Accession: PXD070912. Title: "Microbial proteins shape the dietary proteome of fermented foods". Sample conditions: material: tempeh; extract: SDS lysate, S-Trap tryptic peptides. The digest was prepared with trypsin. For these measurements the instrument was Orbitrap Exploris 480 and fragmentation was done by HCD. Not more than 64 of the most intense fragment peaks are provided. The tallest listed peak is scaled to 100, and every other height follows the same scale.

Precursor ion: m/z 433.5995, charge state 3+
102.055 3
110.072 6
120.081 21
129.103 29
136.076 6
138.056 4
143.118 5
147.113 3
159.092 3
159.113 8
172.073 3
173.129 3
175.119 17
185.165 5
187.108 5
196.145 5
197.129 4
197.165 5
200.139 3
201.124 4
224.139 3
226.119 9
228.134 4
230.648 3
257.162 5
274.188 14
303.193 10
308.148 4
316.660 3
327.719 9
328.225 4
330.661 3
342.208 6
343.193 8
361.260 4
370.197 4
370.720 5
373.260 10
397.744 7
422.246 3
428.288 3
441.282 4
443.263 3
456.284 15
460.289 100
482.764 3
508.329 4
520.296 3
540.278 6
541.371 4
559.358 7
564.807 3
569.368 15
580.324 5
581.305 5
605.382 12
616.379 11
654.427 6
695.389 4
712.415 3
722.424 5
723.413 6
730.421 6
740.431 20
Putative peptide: KVDLLNGVSVVR, probability 0.99
Elemental formula: C57H103N17O17; Share of listed intensity explained: 53%; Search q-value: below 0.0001
Annotated peaks: 460.289 -> y4 | 740.431 -> b7 | 175.119 -> y1 | 569.368 -> b5 | 456.284 -> b4 | 274.188 -> y2 | 616.379 -> y6 | 373.260 -> y3 | 159.113 -> internal-VS-CO | 559.358 -> y5 | 730.421 -> y7 | 342.208 -> b6 2+ | 187.108 -> internal-VS | 370.720 -> b7 2+ | 257.162 -> y2-NH3 | 722.424 -> b7-H2O | 541.371 -> a5 | 228.134 -> internal-LN | 172.073 -> internal-NG | 230.648 -> y4 2+ | 712.415 -> y7-H2O | 443.263 -> y4-NH3 | 428.288 -> a4 | 200.139 -> internal-LN-CO